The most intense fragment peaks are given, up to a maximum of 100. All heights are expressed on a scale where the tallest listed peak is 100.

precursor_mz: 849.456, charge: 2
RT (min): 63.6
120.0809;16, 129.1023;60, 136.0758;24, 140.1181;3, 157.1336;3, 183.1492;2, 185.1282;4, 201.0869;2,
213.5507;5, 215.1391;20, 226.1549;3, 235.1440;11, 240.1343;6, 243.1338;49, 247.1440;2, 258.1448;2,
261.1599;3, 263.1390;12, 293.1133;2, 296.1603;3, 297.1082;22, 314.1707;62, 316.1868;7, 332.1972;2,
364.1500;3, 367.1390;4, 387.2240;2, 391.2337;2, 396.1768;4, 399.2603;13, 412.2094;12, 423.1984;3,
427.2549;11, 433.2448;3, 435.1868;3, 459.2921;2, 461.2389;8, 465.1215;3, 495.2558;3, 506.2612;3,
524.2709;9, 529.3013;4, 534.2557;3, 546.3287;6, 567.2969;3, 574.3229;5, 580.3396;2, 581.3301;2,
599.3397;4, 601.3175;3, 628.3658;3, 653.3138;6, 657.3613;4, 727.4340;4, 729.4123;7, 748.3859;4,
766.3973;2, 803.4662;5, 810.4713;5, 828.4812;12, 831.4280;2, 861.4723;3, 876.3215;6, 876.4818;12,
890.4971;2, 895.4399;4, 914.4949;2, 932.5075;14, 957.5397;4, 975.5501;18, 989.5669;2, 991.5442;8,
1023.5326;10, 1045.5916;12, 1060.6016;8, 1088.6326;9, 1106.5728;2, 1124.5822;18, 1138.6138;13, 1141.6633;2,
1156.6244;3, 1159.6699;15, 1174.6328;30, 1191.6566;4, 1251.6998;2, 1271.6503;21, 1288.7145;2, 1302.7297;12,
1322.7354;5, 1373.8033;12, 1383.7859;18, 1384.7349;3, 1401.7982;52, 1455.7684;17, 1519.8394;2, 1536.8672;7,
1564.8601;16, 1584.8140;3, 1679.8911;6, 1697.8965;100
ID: LEALFTKELEKVYD [99%]
Modifications: none | Theoretical neutral mass: 1696.8924 Da | Matched intensity: 70% | Cleavages seen: 13 of 13 | Neutral mass: 1696.897 Da | Order not fixed by the main ion series: none
Peak assignments: 120.08 [F immonium]; 136.08 [Y immonium]; 157.13 [int AL-CO]; 185.13 [int AL]; 201.09 [int EA]; 215.14 [a2]; 235.14 [int VY-CO]; 240.13 [int KE-H2O]; 243.13 [b2]; 258.14 [int KE]; 261.16 [int LF]; 263.14 [int VY]; 296.16 [b3-H2O]; 297.11 [y2]; 314.17 [b3]; 332.20 [int ALF]; 391.23 [int KVY]; 396.18 [y3]; 399.26 [a4]; 427.25 [b4]; 433.24 [int ALFT]; 461.24 [int EALF]; 506.26 [y4-H2O]; 524.27 [y4]; 546.33 [a5]; 574.32 [b5]; 653.31 [y5]; 657.36 [b6-H2O]; 748.39 [y6-H2O]; 766.40 [y6]; 803.47 [b7]; 895.44 [y7]; 914.49 [b8-H2O]; 932.51 [b8]; 1023.53 [y8]; 1045.59 [b9]; 1106.57 [y9-H2O]; 1124.58 [y9]; 1156.62 [b10-H2O]; 1174.63 [b10]; 1271.65 [y10]; 1302.73 [b11]; 1373.80 [a12]; 1383.79 [b12-H2O]; 1384.73 [y11]; 1401.80 [b12]; 1455.77 [y12]; 1536.87 [a13]; 1564.86 [b13]; 1584.81 [y13]; 1697.90 [precursor]

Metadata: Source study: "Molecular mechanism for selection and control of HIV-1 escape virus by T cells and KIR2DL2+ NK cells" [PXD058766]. Organisms in this study: Homo sapiens and Human immunodeficiency virus 1. Data were acquired on peptides that had not been treated with a protease. Spectra were acquired on Q Exactive HF.